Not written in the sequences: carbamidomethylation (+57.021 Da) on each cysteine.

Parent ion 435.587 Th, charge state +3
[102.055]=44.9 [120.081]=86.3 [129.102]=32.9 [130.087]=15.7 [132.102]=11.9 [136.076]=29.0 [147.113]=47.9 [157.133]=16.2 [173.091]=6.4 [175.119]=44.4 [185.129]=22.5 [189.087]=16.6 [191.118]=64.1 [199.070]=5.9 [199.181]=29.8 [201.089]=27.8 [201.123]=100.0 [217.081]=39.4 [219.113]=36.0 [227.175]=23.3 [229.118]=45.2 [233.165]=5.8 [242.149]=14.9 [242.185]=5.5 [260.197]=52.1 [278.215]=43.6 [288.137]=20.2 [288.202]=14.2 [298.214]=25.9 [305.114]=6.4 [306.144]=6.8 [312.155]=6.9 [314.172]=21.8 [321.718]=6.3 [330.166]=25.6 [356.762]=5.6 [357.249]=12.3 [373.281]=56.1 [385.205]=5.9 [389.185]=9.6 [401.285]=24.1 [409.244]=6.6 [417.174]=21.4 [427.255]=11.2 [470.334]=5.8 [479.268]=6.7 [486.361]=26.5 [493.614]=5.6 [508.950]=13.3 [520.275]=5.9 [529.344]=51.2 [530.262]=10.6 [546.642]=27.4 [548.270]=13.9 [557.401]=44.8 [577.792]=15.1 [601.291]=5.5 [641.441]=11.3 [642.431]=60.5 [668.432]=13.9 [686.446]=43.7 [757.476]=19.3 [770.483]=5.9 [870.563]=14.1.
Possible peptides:
1) AFSELAEAILIK (confident)
Chemical formula: C61H101N13O18 | Cleavages seen: 10 of 11 | Protein match: Ras-related protein Rab-10 (PSYICH_LOCUS13875, A0A9P0D8B2) | Protein positions: 162-173 | Taxon: Psylliodes chrysocephalus | Residues the ladder does not order: A1-F2
Annotated peaks: 102.055 Imm-E; 120.081 Imm-F; 129.102 y1-H2O; 130.087 y1-NH3; 147.113 y1; 191.118 a2; 219.113 b2; 242.185 y2-H2O; 260.197 y2; 288.137 b3-H2O; 298.214 internal AIL; 306.144 b3; 312.155 internal SEL-H2O; 314.172 internal ELA; 330.166 internal SEL; 373.281 y3; 385.205 internal LAEA; 417.174 b4-H2O; 427.255 internal EAIL; 486.361 y4; 520.275 a5; 530.262 b5-H2O; 548.270 b5; 557.401 y5; 601.291 b6-H2O; 668.432 y6-H2O; 686.446 y6; 757.476 y7; 870.563 y8

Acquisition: Organism of origin: Psylliodes chrysocephalus. Experimental condition: material: whole body, adult females (pool of 4). Protease: trypsin. Instrument: Q Exactive; fragmentation: HCD.